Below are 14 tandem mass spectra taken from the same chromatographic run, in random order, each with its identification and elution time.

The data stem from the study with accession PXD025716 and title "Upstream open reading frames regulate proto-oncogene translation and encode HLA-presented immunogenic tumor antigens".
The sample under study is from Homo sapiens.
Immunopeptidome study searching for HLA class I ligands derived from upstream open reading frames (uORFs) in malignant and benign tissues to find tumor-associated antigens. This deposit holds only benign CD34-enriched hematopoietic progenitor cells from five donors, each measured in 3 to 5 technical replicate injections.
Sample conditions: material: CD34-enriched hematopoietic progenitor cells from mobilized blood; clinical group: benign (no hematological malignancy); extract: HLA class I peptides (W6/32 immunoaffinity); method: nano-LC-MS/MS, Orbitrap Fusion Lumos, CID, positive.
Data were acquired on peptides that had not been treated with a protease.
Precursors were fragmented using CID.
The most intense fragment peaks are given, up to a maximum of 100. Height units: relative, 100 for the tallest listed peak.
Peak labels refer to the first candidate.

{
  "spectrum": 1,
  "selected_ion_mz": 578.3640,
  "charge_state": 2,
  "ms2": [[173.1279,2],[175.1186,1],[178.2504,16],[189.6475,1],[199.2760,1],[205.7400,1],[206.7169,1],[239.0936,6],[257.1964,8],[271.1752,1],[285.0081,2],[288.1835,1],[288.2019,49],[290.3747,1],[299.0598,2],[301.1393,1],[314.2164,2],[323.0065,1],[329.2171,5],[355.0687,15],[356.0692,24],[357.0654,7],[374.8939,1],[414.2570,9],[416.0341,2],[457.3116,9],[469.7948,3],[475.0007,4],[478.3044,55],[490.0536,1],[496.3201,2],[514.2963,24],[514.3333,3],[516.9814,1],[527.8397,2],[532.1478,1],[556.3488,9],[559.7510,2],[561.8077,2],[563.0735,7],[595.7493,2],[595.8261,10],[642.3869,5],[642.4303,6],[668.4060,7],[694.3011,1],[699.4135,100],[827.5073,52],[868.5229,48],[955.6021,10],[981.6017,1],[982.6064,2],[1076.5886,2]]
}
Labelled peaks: {"y1 +R": 175.1186, "y2 +L": 288.2019, "y4 +PE": 514.2963, "y5 +K": 642.3869, "y6 +G": 699.4135, "y7 +K": 827.5073, "y7^2+": 414.2570, "y8 +K": 955.6021, "y8^2+": 478.3044, "y9^2+ +V": 527.8397, "b3 +TVK": 329.2171, "b4 +K": 457.3116, "b5 +G": 514.3333, "b6 +K": 642.4303, "b8 +PE": 868.5229, "b9 +L": 981.6017, "y2-NH3": 271.1752, "y8-NH3^2+": 469.7948, "b5-H2O": 496.3201, "a2": 173.1279, "KK internal": 257.1964, "KKG internal": 314.2164, "b9 M+1": 982.6064}
Call: TVKKGKPELR
Reliability: confident
Alternatives: none
Retention time: 12.5 min

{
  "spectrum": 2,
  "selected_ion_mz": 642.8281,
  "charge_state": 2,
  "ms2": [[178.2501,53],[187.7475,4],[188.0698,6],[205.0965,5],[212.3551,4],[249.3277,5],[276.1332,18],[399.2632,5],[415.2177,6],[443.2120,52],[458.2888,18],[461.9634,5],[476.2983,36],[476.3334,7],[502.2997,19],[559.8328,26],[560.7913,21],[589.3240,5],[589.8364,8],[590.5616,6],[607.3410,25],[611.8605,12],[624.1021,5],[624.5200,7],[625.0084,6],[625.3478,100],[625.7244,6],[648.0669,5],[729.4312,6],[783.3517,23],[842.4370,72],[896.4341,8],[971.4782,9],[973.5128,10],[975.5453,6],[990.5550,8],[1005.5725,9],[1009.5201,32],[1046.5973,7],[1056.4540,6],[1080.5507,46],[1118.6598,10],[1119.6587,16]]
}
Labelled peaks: {"y1 +W": 205.0965, "y2 +A": 276.1332, "y4 +LL": 502.2997, "y7 +PDQ": 842.4370, "y8 +E": 971.4782, "b4": 443.2120, "b7 +PDQ": 783.3517, "b8 +L": 896.4341, "b9 +L": 1009.5201, "b10 +A": 1080.5507, "a4": 415.2177}
Call: AELEPDQLLAW
Reliability: confident
Alternatives: none
Retention time: 99.6 min

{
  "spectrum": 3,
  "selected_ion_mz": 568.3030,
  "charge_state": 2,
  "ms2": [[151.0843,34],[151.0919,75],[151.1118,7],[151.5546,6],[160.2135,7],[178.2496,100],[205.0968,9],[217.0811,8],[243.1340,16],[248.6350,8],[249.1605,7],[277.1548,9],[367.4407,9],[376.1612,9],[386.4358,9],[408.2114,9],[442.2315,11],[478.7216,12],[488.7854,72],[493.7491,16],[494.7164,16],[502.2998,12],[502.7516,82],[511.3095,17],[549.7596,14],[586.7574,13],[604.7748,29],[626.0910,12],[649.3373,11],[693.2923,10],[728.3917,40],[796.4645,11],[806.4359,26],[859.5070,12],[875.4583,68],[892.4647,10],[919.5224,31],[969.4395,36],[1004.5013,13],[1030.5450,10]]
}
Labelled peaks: {"y3 +FEL": 408.2114, "y6 +ERI": 806.4359, "y7 +I": 919.5224, "b2 +SE": 217.0811, "b6": 728.3917, "b7 +F": 875.4583, "b8 +E": 1004.5013, "b8^2+": 502.7516, "y2-H2O": 243.1340, "y8-H2O": 1030.5450, "b8-H2O^2+": 493.7491}
Call: SEIERIFEL
Reliability: confident
Alternatives: none
Retention time: 79.2 min

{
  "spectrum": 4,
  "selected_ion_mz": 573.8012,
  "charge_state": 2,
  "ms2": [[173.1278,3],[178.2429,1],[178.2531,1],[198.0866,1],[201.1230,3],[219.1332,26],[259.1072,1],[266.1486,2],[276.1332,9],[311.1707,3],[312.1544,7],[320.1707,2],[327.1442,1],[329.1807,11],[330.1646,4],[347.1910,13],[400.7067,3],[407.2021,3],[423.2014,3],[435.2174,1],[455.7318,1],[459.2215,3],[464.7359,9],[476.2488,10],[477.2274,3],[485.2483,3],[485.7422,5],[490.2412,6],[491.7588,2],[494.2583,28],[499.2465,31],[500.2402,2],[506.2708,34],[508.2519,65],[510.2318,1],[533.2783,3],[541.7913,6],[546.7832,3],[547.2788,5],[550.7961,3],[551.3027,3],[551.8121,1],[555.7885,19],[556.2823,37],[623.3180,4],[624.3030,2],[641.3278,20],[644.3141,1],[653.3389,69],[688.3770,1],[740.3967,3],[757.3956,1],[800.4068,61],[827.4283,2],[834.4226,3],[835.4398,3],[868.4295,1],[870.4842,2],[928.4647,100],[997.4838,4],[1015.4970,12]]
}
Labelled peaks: {"y2 +SL": 219.1332, "y3 +Q": 347.1910, "y4 +F": 494.2583, "y5 +F": 641.3278, "y6 +V": 740.3967, "y7 +S": 827.4283, "b2 +RY": 320.1707, "b3 +S": 407.2021, "b4 +V": 506.2708, "b5 +F": 653.3389, "b6 +F": 800.4068, "b6^2+": 400.7067, "b7 +Q": 928.4647, "b7^2+": 464.7359, "b8 +S": 1015.4970, "b8^2+": 508.2519, "y2-H2O": 201.1230, "y3-H2O": 329.1807, "y3-NH3": 330.1646, "y4-H2O": 476.2488, "y5-H2O": 623.3180, "y5-NH3": 624.3030, "b7-H2O^2+": 455.7318, "b8-H2O": 997.4838, "b8-H2O^2+": 499.2465, "FQ internal": 276.1332, "FFQ internal": 423.2014, "FFQS internal": 510.2318}
Call: RYSVFFQSL
Reliability: confident
Alternatives: none
Retention time: 73.8 min

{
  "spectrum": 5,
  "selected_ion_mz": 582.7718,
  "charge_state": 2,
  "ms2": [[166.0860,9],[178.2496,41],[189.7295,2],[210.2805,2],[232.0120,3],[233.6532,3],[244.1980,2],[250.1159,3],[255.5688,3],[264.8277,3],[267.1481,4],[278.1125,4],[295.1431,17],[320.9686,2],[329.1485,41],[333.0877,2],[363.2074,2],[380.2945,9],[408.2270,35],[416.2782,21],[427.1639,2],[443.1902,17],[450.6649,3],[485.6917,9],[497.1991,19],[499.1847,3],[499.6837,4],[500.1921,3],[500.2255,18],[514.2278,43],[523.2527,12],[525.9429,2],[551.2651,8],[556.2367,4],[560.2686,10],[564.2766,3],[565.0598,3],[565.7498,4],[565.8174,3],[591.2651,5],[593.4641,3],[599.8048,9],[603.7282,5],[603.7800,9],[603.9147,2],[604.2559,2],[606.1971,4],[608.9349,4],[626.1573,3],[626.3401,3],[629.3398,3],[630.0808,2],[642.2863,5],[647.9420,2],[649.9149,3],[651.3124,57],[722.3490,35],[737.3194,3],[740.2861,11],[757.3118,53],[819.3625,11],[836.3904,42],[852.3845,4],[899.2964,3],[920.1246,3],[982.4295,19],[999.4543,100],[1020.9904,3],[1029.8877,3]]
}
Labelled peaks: {"y1 +F": 166.0860, "y2 +Y": 329.1485, "y3 +N": 443.1902, "y4 +A": 514.2278, "y5 +Q": 642.2863, "y6 +D": 757.3118, "b2 +FF": 295.1431, "b3 +I": 408.2270, "b4 +D": 523.2527, "b5 +Q": 651.3124, "b6 +A": 722.3490, "b7 +N": 836.3904, "b8 +Y": 999.4543, "y4-NH3": 497.1991, "y6-NH3": 740.2861, "y7-H2O": 852.3845, "b7-NH3": 819.3625, "b8-NH3": 982.4295, "a2": 267.1481, "NY-CO internal": 250.1159, "NY internal": 278.1125}
Call: FFIDQANYF
Reliability: confident
Alternatives: none
Retention time: 92.8 min

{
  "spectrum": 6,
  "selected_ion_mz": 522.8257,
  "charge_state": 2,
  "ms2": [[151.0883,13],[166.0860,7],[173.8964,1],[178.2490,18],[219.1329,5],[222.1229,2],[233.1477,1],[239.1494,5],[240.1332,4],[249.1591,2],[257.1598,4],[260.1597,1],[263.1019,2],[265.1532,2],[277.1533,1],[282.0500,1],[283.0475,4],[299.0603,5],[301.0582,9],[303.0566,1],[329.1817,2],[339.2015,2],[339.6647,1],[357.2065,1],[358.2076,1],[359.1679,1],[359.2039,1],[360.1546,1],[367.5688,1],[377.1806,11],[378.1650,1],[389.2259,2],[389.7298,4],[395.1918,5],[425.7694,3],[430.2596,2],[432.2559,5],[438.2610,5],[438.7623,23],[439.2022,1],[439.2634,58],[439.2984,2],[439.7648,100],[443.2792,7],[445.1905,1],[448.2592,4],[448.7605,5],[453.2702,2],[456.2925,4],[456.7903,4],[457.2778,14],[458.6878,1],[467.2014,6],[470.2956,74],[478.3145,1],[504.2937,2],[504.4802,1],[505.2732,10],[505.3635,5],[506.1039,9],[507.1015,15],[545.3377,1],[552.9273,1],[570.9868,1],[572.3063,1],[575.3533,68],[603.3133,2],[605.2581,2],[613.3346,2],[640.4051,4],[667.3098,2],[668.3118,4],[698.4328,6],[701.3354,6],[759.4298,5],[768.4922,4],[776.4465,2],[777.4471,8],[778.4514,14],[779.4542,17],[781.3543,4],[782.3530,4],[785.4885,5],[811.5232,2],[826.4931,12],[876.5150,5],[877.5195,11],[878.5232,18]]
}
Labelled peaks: {"y2 +QL": 260.1597, "y4 +PL": 470.2956, "y6 +GI": 640.4051, "y7 +K": 768.4922, "b2 +IY": 277.1533, "b5 +KGI": 575.3533, "b7 +PL": 785.4885, "b8^2+ +Q": 457.2778, "y4-NH3": 453.2702, "b8-NH3^2+": 448.7605, "a2": 249.1591, "PLQ internal": 339.2015}
Call: IYKGIPLQL
Reliability: confident
Alternatives: none
Retention time: 69.6 min

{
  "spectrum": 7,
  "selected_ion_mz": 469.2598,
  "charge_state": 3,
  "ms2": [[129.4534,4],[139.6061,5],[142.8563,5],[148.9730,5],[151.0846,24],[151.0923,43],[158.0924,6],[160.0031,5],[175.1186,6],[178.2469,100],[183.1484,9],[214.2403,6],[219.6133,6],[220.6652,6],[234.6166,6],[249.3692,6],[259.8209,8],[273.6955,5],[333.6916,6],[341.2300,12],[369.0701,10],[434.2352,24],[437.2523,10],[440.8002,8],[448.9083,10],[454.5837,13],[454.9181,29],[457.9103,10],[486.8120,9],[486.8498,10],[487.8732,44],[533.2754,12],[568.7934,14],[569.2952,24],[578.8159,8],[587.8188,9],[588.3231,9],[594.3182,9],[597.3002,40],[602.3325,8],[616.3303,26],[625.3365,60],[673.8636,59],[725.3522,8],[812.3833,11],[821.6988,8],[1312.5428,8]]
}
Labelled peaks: {"y1 +R": 175.1186, "y4 +TTG": 434.2352, "y5 +Y": 597.3002, "y6 +Q": 725.3522, "y7 +S": 812.3833, "y9^2+ +PR": 533.2754, "y10^2+ +A": 568.7934, "y11^2+ +L": 625.3365, "b3 +RLA": 341.2300, "b10^2+": 587.8188, "b11^2+ +G": 616.3303, "y1-NH3": 158.0924, "b10-H2O^2+": 578.8159, "b10^2+ M+1": 588.3231}
Call: RLAPRSQYTTGR
Reliability: confident
Alternatives: none
Retention time: 17.2 min

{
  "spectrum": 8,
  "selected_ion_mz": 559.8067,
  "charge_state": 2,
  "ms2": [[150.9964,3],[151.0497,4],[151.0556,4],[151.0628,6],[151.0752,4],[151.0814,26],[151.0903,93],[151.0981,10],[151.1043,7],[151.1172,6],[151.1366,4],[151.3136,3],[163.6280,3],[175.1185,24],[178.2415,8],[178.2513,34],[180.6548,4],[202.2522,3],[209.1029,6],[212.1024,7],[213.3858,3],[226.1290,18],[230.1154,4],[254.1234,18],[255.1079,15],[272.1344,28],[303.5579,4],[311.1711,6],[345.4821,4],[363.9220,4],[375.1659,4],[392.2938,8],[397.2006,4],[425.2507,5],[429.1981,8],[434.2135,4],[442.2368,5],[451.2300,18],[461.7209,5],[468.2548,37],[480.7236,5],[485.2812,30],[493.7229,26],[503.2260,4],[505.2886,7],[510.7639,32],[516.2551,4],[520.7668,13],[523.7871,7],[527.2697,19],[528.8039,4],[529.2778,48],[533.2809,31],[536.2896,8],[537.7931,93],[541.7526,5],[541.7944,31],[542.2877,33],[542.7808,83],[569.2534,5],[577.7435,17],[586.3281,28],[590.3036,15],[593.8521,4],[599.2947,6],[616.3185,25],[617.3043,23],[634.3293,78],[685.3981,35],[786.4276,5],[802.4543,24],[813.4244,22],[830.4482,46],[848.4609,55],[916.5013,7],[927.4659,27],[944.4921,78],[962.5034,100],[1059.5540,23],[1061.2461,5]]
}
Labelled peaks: {"y1 +R": 175.1185, "y4 +PVN": 485.2812, "y5 +T": 586.3281, "y6 +V": 685.3981, "y7 +Y": 848.4609, "y8 +N": 962.5034, "b3 +RNY": 434.2135, "b4 +V": 533.2809, "b5 +T": 634.3293, "b7 +PV": 830.4482, "b8 +N": 944.4921, "y2-NH3": 272.1344, "y4-NH3": 468.2548, "b2-NH3": 254.1234, "b4-NH3": 516.2551, "b5-H2O": 616.3185, "b5-NH3": 617.3043, "b7-NH3": 813.4244, "b8-NH3": 927.4659, "a4": 505.2886, "a7": 802.4543, "a8": 916.5013, "PVN internal": 311.1711}
Call: RNYVTPVNR
Reliability: confident
Alternatives: none
Retention time: 20.6 min

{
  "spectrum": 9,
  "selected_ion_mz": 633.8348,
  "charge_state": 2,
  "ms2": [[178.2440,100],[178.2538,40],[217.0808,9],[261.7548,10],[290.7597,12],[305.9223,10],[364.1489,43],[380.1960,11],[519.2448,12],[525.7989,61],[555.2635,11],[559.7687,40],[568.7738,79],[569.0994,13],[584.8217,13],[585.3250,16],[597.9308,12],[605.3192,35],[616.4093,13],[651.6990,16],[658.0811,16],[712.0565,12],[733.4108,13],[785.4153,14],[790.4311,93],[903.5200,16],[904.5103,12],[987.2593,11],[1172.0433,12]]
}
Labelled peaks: {"y4": 605.3192, "y5 +K": 733.4108, "y6 +G": 790.4311, "y7 +L": 903.5200, "y8^2+ +F": 525.7989, "b2 +SE": 217.0808, "b3 +F": 364.1489}
Call: SEFLGKRPWF
Reliability: confident
Alternatives: none
Retention time: 62.1 min

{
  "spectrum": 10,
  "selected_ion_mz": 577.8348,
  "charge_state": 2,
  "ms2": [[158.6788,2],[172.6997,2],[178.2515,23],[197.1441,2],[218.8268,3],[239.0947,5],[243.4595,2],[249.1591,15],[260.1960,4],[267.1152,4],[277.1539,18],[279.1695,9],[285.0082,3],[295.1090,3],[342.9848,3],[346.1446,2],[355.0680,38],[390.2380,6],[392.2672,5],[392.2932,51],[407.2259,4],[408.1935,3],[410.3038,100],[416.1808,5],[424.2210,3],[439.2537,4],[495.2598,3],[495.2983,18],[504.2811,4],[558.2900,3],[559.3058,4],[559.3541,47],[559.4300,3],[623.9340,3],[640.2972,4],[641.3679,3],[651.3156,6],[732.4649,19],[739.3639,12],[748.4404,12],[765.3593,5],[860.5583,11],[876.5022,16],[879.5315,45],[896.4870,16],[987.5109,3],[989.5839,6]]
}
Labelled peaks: {"y2 +LF": 279.1695, "y3 +Q": 407.2259, "y7": 860.5583, "b2 +MY": 295.1090, "b3 +L": 408.1935, "b6 +KLV": 748.4404, "b7 +Q": 876.5022, "b8 +L": 989.5839, "b8^2+": 495.2983, "a2": 267.1152}
Call: MYLKLVQLF
Reliability: confident
Alternatives: none
Looks chimeric with: IYFPYVLKI [z=2] - y2 260.1960, b2 277.1539, b3 424.2210, y6 732.4649, y7 879.5315, b7 896.4870
Retention time: 92.3 min

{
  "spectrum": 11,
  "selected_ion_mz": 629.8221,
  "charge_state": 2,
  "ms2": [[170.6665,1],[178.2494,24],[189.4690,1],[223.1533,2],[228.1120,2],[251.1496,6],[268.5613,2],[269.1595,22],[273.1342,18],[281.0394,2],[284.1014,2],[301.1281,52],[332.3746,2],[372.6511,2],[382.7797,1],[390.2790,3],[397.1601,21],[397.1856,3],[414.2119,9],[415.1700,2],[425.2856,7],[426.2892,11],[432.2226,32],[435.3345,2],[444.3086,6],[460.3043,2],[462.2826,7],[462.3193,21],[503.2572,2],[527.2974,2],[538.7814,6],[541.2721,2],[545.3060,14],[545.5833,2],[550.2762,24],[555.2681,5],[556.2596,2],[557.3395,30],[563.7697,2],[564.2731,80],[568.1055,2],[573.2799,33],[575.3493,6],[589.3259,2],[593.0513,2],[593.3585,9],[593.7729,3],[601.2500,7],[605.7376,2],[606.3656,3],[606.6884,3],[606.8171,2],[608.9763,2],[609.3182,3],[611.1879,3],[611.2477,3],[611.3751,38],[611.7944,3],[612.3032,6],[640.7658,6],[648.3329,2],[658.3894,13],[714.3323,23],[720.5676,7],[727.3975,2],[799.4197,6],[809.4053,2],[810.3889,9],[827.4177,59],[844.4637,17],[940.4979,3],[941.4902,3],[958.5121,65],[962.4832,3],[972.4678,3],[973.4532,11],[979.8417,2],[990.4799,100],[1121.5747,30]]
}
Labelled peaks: {"y2 +HL": 269.1595, "y3 +Y": 432.2226, "y4 +I": 545.3060, "y5 +L": 658.3894, "y6 +W": 844.4637, "y7 +N": 958.5121, "y8 +Y": 1121.5747, "b2 +HY": 301.1281, "b3 +N": 415.1700, "b4 +W": 601.2500, "b5 +L": 714.3323, "b6 +I": 827.4177, "b6^2+": 414.2119, "b7 +Y": 990.4799, "b8^2+ +H": 564.2731, "y2-H2O": 251.1496, "y4-H2O": 527.2974, "y7-NH3": 941.4902, "b3-H2O": 397.1601, "b6-H2O": 809.4053, "b6-NH3": 810.3889, "b7-H2O": 972.4678, "b7-NH3": 973.4532, "b8-H2O^2+": 555.2681, "a2": 273.1342, "a6": 799.4197, "a7": 962.4832}
Call: HYNWLIYHL
Reliability: confident
Alternatives: none
Retention time: 72.7 min

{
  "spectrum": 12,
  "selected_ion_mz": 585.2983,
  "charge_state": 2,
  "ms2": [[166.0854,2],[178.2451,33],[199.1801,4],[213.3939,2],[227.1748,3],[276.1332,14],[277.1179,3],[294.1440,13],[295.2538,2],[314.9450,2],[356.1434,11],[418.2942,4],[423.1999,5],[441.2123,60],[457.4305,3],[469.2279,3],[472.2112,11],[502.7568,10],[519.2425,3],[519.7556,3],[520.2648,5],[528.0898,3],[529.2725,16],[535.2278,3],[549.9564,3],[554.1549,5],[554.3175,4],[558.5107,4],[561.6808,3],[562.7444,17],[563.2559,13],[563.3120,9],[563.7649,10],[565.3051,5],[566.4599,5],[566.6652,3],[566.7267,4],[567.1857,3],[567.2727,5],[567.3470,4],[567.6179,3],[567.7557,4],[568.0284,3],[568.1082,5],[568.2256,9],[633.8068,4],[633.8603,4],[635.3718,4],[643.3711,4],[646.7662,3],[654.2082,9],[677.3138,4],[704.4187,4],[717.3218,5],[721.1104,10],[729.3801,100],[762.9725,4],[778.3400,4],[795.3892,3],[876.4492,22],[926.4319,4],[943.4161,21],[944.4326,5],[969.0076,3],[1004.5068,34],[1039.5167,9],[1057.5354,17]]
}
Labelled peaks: {"y1 +F": 166.0854, "y2 +Q": 294.1440, "y3 +F": 441.2123, "y5 +EF": 717.3218, "y7 +PE": 943.4161, "b2 +LI": 227.1748, "b6": 729.3801, "b7 +F": 876.4492, "b8 +Q": 1004.5068, "y2-H2O": 276.1332, "y2-NH3": 277.1179, "y3-H2O": 423.1999, "a2": 199.1801, "PEE internal": 356.1434, "IPEE internal": 469.2279, "PEEFFQ internal": 778.3400}
Call: LIPEEFFQF
Reliability: confident
Alternatives: none
Retention time: 106.9 min

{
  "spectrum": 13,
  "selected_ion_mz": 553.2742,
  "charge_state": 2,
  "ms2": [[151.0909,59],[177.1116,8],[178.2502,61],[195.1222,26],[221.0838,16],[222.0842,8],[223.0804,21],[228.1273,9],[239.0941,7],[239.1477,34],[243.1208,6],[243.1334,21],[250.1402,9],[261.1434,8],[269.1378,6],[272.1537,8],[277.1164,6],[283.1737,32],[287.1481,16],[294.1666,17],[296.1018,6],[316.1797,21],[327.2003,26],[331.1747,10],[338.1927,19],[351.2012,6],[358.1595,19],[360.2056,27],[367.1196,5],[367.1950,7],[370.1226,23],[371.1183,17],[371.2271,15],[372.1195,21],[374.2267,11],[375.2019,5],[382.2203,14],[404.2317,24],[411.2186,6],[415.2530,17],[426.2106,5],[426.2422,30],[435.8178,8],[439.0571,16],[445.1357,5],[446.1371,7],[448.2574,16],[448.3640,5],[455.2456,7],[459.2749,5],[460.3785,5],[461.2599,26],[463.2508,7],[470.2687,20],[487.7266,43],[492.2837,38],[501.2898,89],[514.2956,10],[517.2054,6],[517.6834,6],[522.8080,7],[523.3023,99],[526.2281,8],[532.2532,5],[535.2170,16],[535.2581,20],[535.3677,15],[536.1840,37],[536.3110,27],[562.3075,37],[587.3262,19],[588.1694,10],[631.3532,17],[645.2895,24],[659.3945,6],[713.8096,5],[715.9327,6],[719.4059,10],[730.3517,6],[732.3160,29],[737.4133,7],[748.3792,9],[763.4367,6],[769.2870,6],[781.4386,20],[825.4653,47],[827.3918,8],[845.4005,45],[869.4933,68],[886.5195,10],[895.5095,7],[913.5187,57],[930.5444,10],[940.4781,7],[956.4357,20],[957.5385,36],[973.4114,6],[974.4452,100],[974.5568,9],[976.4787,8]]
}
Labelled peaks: {"y2 +EL": 261.1434, "y3 +L": 374.2267, "y4 +S": 461.2599, "y5 +T": 562.3075, "y6 +W": 748.3792, "b3 +EEV": 358.1595, "b5 +WT": 645.2895, "b6 +S": 732.3160, "b7 +L": 845.4005, "b8 +E": 974.4452, "y2-H2O": 243.1334, "b4-H2O": 526.2281, "b7-H2O": 827.3918, "b8-H2O": 956.4357}
Call: EEVWTSLEL
Reliability: confident
Alternatives: none
Retention time: 91.5 min

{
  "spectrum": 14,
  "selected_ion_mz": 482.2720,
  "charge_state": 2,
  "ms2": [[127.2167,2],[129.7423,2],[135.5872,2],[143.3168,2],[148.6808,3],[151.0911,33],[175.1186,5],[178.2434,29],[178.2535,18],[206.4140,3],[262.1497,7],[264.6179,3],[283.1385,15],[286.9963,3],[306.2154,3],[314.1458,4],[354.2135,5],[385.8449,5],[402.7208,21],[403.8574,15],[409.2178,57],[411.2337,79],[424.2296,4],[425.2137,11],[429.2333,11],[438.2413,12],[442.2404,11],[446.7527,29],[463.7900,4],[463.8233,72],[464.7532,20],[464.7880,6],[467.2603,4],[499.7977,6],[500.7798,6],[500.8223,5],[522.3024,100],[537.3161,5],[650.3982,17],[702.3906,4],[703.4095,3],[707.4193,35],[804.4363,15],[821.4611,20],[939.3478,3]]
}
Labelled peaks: {"y1 +R": 175.1186, "y2 +S": 262.1497, "y3 +F": 409.2178, "y4 +L": 522.3024, "y5 +K": 650.3982, "y6 +G": 707.4193, "y6^2+": 354.2135, "y7 +N": 821.4611, "y7^2+": 411.2337, "y8^2+ +A": 446.7527, "b4": 314.1458, "b5 +K": 442.2404, "b7 +LF": 702.3906, "y7-NH3": 804.4363, "y7-NH3^2+": 402.7208, "y8-NH3^2+": 438.2413, "b5-H2O": 424.2296, "b5-NH3": 425.2137, "b6-H2O": 537.3161}
Call: AANGKLFSR
Reliability: confident
Alternatives: none
Retention time: 19.3 min